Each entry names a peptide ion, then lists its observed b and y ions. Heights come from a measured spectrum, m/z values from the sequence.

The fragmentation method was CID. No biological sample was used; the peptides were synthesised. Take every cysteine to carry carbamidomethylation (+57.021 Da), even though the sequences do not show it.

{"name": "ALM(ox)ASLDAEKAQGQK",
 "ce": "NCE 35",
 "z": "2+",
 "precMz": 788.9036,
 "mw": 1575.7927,
 "Mz": [275.171,332.164,332.193,394.717,403.201,430.235,460.251,487.749,490.233,531.289,544.291,559.282,587.807,603.317,623.311,623.325,651.822,659.383,696.843,715.851,718.344,753.385,789.381,859.463,918.424,974.490,1046.519,1087.574,1117.556,1174.606,1245.614,1245.643,1302.636,1392.679,1430.694],
 "y": [18,264,264,4,67,8,119,13,83,389,21,13,110,42,171,171,40,456,465,130,135,98,3,747,142,999,44,496,139,495,566,566,37,33,74],
 "ion": ["y2","b3","y3","y7^2","b4","y8^2","y4","y9^2","b5","y5","y10^2","b11^2","y11^2","b6","b12^2","y12^2","b13^2","y6","y13^2","b14^2","b7","y14^2","b8","y8","b9","y9","b10","y10","b11","y11","b12","y12","b13","y13","b14"]}

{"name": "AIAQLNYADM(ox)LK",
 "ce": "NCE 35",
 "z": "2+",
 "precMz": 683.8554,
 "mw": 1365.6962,
 "Mz": [256.166,260.197,384.224,407.232,435.705,492.247,497.308,522.259,556.276,591.795,593.296,611.351,648.337,756.360,774.414,845.452,870.403,960.479,983.487,1107.514,1111.545,1182.582,1220.598],
 "y": [62,41,137,103,8,11,238,364,198,999,427,100,34,366,100,103,870,57,531,46,131,196,119],
 "ion": ["b3","y2","b4","y3","y7^2","y8^2","b5","y4","y9^2","y10^2","y5","b6","y11^2","y6","b7","b8","y7","b9","y8","b10","y9","y10","b11"]}

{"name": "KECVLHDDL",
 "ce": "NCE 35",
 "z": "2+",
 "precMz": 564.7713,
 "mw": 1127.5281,
 "Mz": [247.129,258.145,259.126,356.187,362.156,384.197,418.175,436.203,441.711,499.215,499.224,517.244,612.299,630.328,711.367,767.387,871.398,882.414,997.441,1000.440],
 "y": [17,22,1,1,39,58,18,8,314,999,999,64,120,149,26,167,90,36,8,118],
 "ion": ["y2","b2","b4^2","y6^2","y3","b6^2","b3","y7^2","b7^2","y4","b8^2","b4","y5","b5","y6","b6","y7","b7","b8","y8"]}

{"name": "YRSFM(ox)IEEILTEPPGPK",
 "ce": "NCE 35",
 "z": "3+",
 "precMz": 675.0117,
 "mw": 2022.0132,
 "Mz": [204.106,244.166,248.150,301.187,320.172,351.157,363.195,398.240,407.204,407.699,419.737,472.221,476.279,495.293,536.742,540.800,554.272,593.284,605.322,624.335,649.826,661.864,700.350,701.308,725.383,735.381,764.871,813.398,814.392,838.467,852.432,861.924,890.435,930.482,943.434,951.551,1072.477,1080.594,1185.561,1209.636,1298.645,1528.735],
 "y": [1,30,3,13,13,13,30,26,11,11,35,50,25,908,251,30,50,611,24,466,936,16,506,172,839,40,999,61,54,263,11,20,224,12,60,26,145,10,99,4,5,1],
 "ion": ["b3^2","y2","y5^2","y3","b2","b5^2","y7^2","y4","b3","b6^2","y8^2","b7^2","y9^2","y5","b8^2","y10^2","b4","b9^2","y11^2","y6","b10^2","y12^2","b11^2","b5","y7","y13^2","b12^2","b13^2","b6","y8","y15^2","b14^2","b15^2","y16^2","b7","y9","b8","y10","b9","y11","b10","b12"]}